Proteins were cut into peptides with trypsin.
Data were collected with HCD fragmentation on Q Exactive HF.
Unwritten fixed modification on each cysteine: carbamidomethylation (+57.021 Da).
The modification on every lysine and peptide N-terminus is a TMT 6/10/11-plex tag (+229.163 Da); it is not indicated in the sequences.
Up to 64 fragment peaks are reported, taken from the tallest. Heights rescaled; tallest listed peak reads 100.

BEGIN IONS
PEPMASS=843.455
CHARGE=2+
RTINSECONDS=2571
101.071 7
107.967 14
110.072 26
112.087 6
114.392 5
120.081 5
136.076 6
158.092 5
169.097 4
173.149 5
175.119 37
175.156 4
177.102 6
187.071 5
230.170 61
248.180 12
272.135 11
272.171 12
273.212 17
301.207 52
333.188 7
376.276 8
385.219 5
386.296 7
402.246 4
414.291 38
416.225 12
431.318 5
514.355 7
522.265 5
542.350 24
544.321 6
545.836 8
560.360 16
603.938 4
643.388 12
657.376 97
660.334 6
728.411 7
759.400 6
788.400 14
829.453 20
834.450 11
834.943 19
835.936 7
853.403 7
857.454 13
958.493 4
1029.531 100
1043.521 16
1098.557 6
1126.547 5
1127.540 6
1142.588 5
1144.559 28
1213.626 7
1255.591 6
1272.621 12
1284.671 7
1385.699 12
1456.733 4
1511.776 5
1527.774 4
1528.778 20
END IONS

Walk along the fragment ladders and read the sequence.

Neutral mass 1684.895 Da (precursor m/z 843.455, 2+).

y series (read from the C-terminus; start 19.018, water plus a proton):
y1 175.119: +156.101 = R
y3 402.246: +227.127 = tentatively A + R, or L/I + N, or Q + V, order unknown
y5 544.321: +142.075 = maybe A + A
y6 643.388: +99.067 = V
y? 829.453: +186.065 = tentatively W, or A + D, or E + G, order unknown
y? 958.493: +129.040 = E
y? 1029.531: +71.038 = A
y? 1144.559: +115.028 = maybe D
y? 1272.621: +128.062 = Q
y? 1385.699: +113.078 = L/I
The gap from the last y ion to the whole peptide (MH+) is 300.20, which corresponds to A with the terminal +229.16

b ladder from the N-terminus, baseline proton = 1.007:
b1 301.207: +300.200 = A with the terminal +229.16
b2 414.291: +113.084 = L/I
b3 542.350: +128.059 = Q
b4 657.376: +115.026 = maybe D
b5 728.411: +71.035 = A
b6 857.454: +129.043 = E
b? 1043.521: +186.067 = tentatively W, or A + D, or E + G, order unknown
b? 1142.588: +99.067 = V
b? 1213.626: +71.038 = A
b? 1284.671: +71.045 = A
What remains between the final b ion and the whole peptide (MH+, less water)? 383.22 = a gap, left open

These singly charged ions give only part of the sequence: ALQ[gap 115.026]AE[gap 186.067]VAA[gap 227.127]R. L = Leu or Ile.

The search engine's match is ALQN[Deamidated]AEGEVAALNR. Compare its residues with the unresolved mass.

115.026 = N[Deamidated] (calculated 115.027)
186.067 = GE (calculated 186.064)
227.127 = LN (calculated 227.127)
Total: 1684.895 Da calculated, 1684.895 Da from the precursor.

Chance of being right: 99%
Peak assignments:
101.071	Imm-Q
112.087	Imm-R-NH3
158.092	y1-NH3+
175.119	y1+
187.071	internal N[Deamidated]A
230.170	cleaved tag
272.135	y2-NH3+
273.212	a1+
301.207	b1+
385.219	y3-NH3+
386.296	a2+
402.246	y3+
414.291	b2+
514.355	a3+
542.350	b3+
544.321	y5+
643.388	y6+
657.376	b4+
728.411	b5+
829.453	y8+
834.450	precursor-H2O++
834.943	precursor-NH3++
857.454	b6+
958.493	y9+
1029.531	y10+
1043.521	b8+
1126.547	y11-H2O+
1127.540	y11-NH3+
1142.588	b9+
1144.559	y11+
1213.626	b10+
1255.591	y12-NH3+
1272.621	y12+
1284.671	b11+
1385.699	y13+
1511.776	b13+